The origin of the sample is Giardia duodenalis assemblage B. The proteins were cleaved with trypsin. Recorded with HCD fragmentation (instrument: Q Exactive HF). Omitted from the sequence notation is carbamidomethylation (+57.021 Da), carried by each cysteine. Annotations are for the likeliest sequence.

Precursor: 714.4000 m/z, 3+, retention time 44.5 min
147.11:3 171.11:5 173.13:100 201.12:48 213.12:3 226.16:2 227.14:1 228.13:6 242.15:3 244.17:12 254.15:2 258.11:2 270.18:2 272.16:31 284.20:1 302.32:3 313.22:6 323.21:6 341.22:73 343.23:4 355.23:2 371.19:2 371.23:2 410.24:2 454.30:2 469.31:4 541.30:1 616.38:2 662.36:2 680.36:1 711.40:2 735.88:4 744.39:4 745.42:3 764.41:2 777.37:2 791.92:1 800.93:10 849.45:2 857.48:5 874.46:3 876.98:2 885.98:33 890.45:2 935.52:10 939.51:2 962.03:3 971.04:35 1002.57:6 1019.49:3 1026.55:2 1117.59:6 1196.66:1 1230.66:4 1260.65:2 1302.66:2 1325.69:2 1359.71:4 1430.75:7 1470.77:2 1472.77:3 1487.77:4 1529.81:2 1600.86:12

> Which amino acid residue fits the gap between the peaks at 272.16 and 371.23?
The gap equals 99.07 and corresponds to valine (V), which has a residue mass of 99.07.

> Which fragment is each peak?
mz,ion
147.11,y1+
171.11,y3++
173.13,a2+
201.12,b2+
226.16,y2-H2O+
227.14,y2-NH3+
228.13,int AVG
242.15,int IQ
244.17,y2+
254.15,b3-H2O+
258.11,int QE
270.18,int VAV
272.16,b3+
284.20,int GII
323.21,y3-H2O+
341.22,y3+
343.23,a4+
355.23,int IIQ
371.23,b4+
410.24,b5-H2O+
469.31,y4+
616.38,y5+
680.36,y11++
735.88,y12-NH3++
744.39,y12++
745.42,y6+
791.92,y13-H2O++
800.93,y13++
857.48,y14++
874.46,y7+
876.98,y15-H2O++
885.98,y15++
935.52,y16++
962.03,y17-H2O++
971.04,y17++
1002.57,y8+
1117.59,y9+
1230.66,y10+
1359.71,y11+
1470.77,y12-NH3+
1487.77,y12+
1600.86,y13+

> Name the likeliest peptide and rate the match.
TVAVGIIQEIDKEEFKPPK
Reliability: almost certain

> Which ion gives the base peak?
m/z 173.13: a2+, the first 2 residues (TV), charge 1+, minus CO.